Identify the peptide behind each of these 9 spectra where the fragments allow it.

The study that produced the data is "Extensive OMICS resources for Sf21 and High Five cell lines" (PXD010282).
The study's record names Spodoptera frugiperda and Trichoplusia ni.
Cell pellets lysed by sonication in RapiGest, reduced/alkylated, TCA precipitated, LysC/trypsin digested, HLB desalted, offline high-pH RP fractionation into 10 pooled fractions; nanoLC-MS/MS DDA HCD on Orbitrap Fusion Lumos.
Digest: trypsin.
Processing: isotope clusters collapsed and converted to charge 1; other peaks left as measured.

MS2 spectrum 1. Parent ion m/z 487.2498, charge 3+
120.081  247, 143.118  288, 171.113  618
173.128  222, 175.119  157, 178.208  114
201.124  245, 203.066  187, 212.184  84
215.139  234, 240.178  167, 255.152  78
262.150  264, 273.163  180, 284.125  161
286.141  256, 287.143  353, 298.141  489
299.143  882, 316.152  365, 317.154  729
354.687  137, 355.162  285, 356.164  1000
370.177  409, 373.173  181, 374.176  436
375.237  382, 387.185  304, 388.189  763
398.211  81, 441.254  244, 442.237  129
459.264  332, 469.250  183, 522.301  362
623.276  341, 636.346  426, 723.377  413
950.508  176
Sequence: LEEHNISNFLSR as its M+1 isotope
Certainty: 99%
Other candidates: none in contention
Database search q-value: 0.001 | Protein's organism: Trichoplusia ni | Residues the ladder does not order: L1-H4
Fragment ions: 120.081 = Imm-F | 175.119 = y1+ | 215.139 = a2+ | 262.150 = y2+ | 375.237 = y3+ | 522.301 = y4+ | 623.276 = b5+ | 636.346 = y5+ | 723.377 = y6+ | 950.508 = y8+

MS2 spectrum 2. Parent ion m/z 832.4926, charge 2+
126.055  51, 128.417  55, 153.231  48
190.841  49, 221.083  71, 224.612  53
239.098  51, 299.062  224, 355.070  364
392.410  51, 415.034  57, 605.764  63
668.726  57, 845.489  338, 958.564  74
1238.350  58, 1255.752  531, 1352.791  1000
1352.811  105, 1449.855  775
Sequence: TLPPPTVLPLTVRPY
Certainty: 90%
Other candidates: none in contention
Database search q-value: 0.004 | Protein's organism: Trichoplusia ni | Residues the ladder does not order: T1-L2, P5-V7, P9-Y15
Fragment ions: 845.489 = y7+ | 958.564 = y8+ | 1255.752 = y11+ | 1352.791 = y12+ | 1449.855 = y13+

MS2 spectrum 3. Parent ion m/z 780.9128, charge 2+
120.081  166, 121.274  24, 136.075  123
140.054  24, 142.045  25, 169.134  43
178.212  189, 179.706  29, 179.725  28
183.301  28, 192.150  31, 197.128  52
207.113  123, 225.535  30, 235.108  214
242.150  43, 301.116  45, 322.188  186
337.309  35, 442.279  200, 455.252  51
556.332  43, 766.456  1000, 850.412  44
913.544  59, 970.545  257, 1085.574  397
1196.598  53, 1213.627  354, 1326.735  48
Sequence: YAIQN(deam)GFPLNPIGR
Certainty: 90%
Other candidates: none in contention
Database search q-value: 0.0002 | Protein's organism: Trichoplusia ni | Residues the ladder does not order: Y1-A2, G6-F7, P8-N10, P11-R14
Fragment ions: 120.081 = Imm-F | 136.075 = Imm-Y | 207.113 = a2+ | 235.108 = b2+ | 242.150 = int(IQ) | 301.116 = int(QN(deam)G) | 442.279 = y4+ | 766.456 = y7+ | 970.545 = y9+ | 1085.574 = y10+ | 1196.598 = y11-NH3+ | 1213.627 = y11+

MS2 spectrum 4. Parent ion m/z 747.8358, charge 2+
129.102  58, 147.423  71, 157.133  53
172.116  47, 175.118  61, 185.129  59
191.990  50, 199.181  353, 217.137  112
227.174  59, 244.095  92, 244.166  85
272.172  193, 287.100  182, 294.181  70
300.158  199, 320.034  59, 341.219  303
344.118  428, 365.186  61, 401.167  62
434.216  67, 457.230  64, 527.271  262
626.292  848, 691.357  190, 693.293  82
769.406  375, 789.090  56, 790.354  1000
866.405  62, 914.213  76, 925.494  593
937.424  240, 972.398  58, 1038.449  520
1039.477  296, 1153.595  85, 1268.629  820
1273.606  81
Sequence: (carb)-DQGITFPSGDMQR
Certainty: 85%
Other candidates: none in contention
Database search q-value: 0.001 | Residues the ladder does not order: D1-Q2, S8-D10, M11-Q12
Fragment ions: 175.118 = y1+ | 287.100 = b2+ | 344.118 = b3+ | 434.216 = y3+ | 693.293 = y6+ | 790.354 = y7+ | 937.424 = y8+ | 1038.449 = y9+

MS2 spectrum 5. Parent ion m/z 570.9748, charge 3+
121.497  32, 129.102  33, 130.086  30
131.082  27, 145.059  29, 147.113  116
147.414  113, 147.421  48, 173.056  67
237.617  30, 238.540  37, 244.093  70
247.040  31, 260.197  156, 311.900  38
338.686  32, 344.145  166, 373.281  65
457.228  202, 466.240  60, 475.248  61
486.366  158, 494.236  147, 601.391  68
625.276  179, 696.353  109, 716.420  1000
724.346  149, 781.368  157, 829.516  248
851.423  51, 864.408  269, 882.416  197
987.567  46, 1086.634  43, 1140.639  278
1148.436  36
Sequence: DGALHMVGTLN(deam)DILIK
Certainty: 99%
Other candidates: none in contention
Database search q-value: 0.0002 | Residues the ladder does not order: D1-G2, L4-H5
Fragment ions: 129.102 = y1-H2O+ | 130.086 = y1-NH3+ | 145.059 = a2+ | 147.113 = y1+ | 173.056 = b2+ | 244.093 = b3+ | 260.197 = y2+ | 344.145 = int(LN(deam)D) | 373.281 = y3+ | 457.228 = int(LN(deam)DI) | 466.240 = a5+ | 486.366 = y4+ | 494.236 = b5+ | 601.391 = y5+ | 625.276 = b6+ | 696.353 = a7+ | 716.420 = y6+ | 724.346 = b7+ | 781.368 = b8+ | 864.408 = b9-H2O+ | 882.416 = b9+ | 987.567 = y9+ | 1086.634 = y10+

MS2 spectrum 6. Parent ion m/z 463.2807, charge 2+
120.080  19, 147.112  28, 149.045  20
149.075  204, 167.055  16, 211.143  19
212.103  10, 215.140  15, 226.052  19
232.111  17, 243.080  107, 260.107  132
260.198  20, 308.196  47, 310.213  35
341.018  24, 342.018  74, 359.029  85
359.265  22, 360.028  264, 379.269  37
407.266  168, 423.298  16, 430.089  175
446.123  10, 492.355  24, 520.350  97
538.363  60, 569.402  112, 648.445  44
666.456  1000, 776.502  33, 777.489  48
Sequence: MQPPLVIK
Certainty: 99%
Other candidates: none in contention
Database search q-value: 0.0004 | Protein's organism: Trichoplusia ni | Residues the ladder does not order: M1-Q2, P4-L5
Fragment ions: 147.112 = y1+ | 211.143 = int(PL) | 232.111 = a2+ | 243.080 = b2-NH3+ | 260.107 = b2+ | 260.198 = y2+ | 308.196 = int(PPL) | 310.213 = int(PLV) | 359.265 = y3+ | 407.266 = int(PPLV) | 423.298 = int(PLVI) | 520.350 = int(PPLVI) | 569.402 = y5+ | 666.456 = y6+ | 777.489 = y7-NH3+

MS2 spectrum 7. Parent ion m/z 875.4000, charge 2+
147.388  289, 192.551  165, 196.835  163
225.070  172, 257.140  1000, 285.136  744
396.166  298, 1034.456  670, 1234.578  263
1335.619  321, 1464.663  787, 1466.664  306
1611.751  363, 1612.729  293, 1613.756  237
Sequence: HFETTVSSLC(cam)PDEAR as its M+1 isotope
Certainty: 90%
Other candidates: none in contention
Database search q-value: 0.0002 | Protein's organism: Trichoplusia ni | Residues the ladder does not order: T5-V6, S7-R15
Fragment ions: 257.140 = a2+ | 285.136 = b2+ | 396.166 = b3-H2O+ | 1034.456 = y9+ | 1234.578 = y11+ | 1335.619 = y12+ | 1464.663 = y13+ | 1611.751 = y14+

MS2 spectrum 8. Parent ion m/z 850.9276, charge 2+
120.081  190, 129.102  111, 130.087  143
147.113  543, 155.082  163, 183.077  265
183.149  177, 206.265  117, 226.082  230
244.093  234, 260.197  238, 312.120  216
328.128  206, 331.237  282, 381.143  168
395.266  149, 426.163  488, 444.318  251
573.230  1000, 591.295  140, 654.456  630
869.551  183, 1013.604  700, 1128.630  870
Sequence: (pyro)-EAENFDGSTNPILAIK
Certainty: 75%
Other candidates: none in contention
Fragment ions: 120.081 = Imm-F | 129.102 = y1-H2O+ | 130.087 = y1-NH3+ | 147.113 = y1+ | 155.082 = a2+ | 183.077 = b2+ | 226.082 = int(EN-H2O) | 244.093 = int(EN) | 260.197 = y2+ | 312.120 = b3+ | 331.237 = y3+ | 395.266 = int(PILA) | 426.163 = b4+ | 444.318 = y4+ | 573.230 = b5+ | 654.456 = y6+ | 869.551 = y8+ | 1013.604 = y10+ | 1128.630 = y11+

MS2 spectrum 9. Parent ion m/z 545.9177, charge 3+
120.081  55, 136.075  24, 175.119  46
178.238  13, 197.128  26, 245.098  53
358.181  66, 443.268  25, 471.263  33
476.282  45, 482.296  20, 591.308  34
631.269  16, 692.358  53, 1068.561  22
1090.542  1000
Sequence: QLEDYFM(ox)TDTISR as its M+1 isotope
Certainty: 90%
Other candidates: none in contention
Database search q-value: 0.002 | Residues the ladder does not order: Q1-M7, T10-S12
Fragment ions: 120.081 = Imm-F | 136.075 = Imm-Y | 175.119 = y1+ | 476.282 = y4+ | 591.308 = y5+ | 631.269 = b5-H2O+ | 692.358 = y6+